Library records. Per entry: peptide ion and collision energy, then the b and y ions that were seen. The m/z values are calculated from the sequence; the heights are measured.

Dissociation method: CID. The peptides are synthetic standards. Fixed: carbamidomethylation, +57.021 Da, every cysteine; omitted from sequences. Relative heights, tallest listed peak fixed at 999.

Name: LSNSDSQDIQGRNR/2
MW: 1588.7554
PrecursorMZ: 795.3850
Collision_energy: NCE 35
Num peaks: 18
289.162 20 y2
429.731 10 y7(2+)
502.284 10 y4
517.225 30 b5
537.276 999 y9(2+)
594.789 40 y10(2+)
604.257 10 b6
630.343 30 y5
638.305 20 y11(2+)
695.327 30 y12(2+)
732.316 20 b7
738.843 40 y13(2+)
743.427 370 y6
847.343 130 b8
858.454 20 y7
1073.545 20 y9
1301.608 20 b12
1415.651 30 b13

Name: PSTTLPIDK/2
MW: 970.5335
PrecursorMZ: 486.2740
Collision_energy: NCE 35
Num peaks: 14
147.113 44 y1
185.092 266 b2
262.140 89 y2
286.140 44 b3
293.184 22 y5(2+)
387.187 67 b4
472.277 821 y4
500.271 133 b5
585.361 311 y5
686.408 466 y6
710.408 44 b7
787.456 999 y7
825.435 155 b8
874.488 533 y8

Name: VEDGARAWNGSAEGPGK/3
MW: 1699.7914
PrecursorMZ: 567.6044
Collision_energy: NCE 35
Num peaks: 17
229.118 90 b2
344.145 20 b3
358.208 20 y4
443.214 20 b8(2+)
487.251 20 y5
500.236 30 b9(2+)
528.747 20 b10(2+)
558.288 50 y6
615.305 20 y12(2+)
645.320 20 y7
650.823 10 y13(2+)
672.302 10 b13(2+)
679.334 70 y14(2+)
702.342 50 y8
736.847 999 y15(2+)
801.369 160 y16(2+)
816.385 30 y9

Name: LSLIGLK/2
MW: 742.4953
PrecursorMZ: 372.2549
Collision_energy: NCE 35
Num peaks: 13
147.113 30 y1
201.123 370 b2
260.197 20 y2
272.197 30 y5(2+)
314.207 50 b3
315.713 20 y6(2+)
317.218 190 y3
427.292 50 b4
430.302 210 y4
484.313 20 b5
543.386 999 y5
597.397 20 b6
630.419 500 y6

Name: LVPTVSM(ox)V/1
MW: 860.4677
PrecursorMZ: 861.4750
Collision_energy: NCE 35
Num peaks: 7
352.154 30 y3
411.260 20 b4
451.222 20 y4
510.329 40 b5
597.361 20 b6
649.323 999 y6
744.396 70 b7

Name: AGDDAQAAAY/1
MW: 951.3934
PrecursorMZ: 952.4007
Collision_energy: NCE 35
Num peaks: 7
430.157 50 b5
523.251 40 y5
558.215 80 b6
594.288 40 y6
629.253 160 b7
700.290 430 b8
771.327 999 b9

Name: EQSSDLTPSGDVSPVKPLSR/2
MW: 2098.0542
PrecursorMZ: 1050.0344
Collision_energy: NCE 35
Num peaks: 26
472.288 230 y4
600.383 70 y5
660.284 20 b6
669.872 130 y13(2+)
699.451 10 y6
720.396 60 y14(2+)
761.331 60 b7
776.938 240 y15(2+)
796.504 250 y7
834.452 30 y16(2+)
877.968 50 y17(2+)
883.536 200 y8
921.484 110 y18(2+)
982.604 390 y9
985.513 80 y19(2+)
1097.631 30 y10
1117.464 50 b11
1154.653 80 y11
1216.533 20 b12
1241.685 40 y12
1303.565 30 b13
1338.738 999 y13
1439.785 150 y14
1499.686 20 b15
1552.869 70 y15
1627.781 30 b16

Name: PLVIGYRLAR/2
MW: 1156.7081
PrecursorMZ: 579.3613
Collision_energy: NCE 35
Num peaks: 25
175.119 272 y1
211.144 681 b2
246.156 91 y2
310.213 590 b3
339.706 79 y5(2+)
359.240 182 y3
368.217 102 y6(2+)
400.245 34 b7(2+)
423.297 136 b4
424.759 182 y7(2+)
456.787 91 b8(2+)
474.293 579 y8(2+)
480.318 125 b5
492.305 91 b9(2+)
515.341 238 y4
530.835 397 y9(2+)
643.381 91 b6
678.405 79 y5
735.426 443 y6
799.482 204 b7
848.510 329 y7
912.567 148 b8
947.578 182 y8
983.604 999 b9
1060.663 34 y9

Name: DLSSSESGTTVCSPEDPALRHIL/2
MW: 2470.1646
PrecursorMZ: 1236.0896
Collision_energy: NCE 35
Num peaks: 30
538.346 30 y4
651.430 20 y5
706.289 30 b7
804.414 20 y14(2+)
819.520 999 y7
854.938 10 y15(2+)
864.358 20 b9
883.449 20 y16(2+)
926.965 50 y17(2+)
934.547 80 y8
991.486 30 y18(2+)
1035.002 50 y19(2+)
1063.589 30 y9
1064.474 60 b11
1078.518 30 y20(2+)
1114.000 150 b21(2+)
1122.034 60 y21(2+)
1160.642 210 y10
1170.542 300 b22(2+)
1178.576 180 y22(2+)
1247.674 70 y11
1311.537 30 b13
1407.705 190 y12
1408.590 70 b14
1506.773 60 y13
1537.632 20 b15
1607.821 50 y14
1652.659 110 b16
1765.890 30 y16
1852.922 20 y17